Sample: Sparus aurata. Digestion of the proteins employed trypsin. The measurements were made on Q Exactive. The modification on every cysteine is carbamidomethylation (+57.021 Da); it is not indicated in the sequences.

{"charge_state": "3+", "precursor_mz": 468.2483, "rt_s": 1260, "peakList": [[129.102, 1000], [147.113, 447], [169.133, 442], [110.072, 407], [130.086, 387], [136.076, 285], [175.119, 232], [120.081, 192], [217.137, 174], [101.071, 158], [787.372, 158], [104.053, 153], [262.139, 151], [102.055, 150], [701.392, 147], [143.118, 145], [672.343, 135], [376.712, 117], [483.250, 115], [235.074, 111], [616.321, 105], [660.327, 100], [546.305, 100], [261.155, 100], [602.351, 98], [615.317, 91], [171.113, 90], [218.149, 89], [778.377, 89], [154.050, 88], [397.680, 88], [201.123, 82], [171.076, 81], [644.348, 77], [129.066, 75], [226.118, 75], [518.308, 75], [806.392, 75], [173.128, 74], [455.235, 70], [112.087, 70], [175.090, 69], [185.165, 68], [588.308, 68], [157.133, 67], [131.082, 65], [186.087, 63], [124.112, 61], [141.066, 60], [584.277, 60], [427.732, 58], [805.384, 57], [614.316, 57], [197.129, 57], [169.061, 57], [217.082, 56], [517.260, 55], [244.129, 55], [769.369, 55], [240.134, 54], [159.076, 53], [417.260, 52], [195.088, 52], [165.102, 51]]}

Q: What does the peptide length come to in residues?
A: A total of 11 residues.

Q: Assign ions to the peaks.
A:
101.071,imm Q
102.055,imm E
110.072,imm H
112.087,imm R-NH3
120.081,imm F
129.102,y1-H2O
130.086,y1-NH3
136.076,imm Y
147.113,y1
261.155,b2
417.260,b3
483.250,b8++
518.308,a4
546.305,b4

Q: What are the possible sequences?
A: FLREPHGQYQK
ID confidence: 0.90

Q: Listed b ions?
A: b2, b3, b4 and b8.

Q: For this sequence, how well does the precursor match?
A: The mass error is +5.5 ppm, as the calculated m/z is 468.2457.

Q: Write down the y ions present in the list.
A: y1.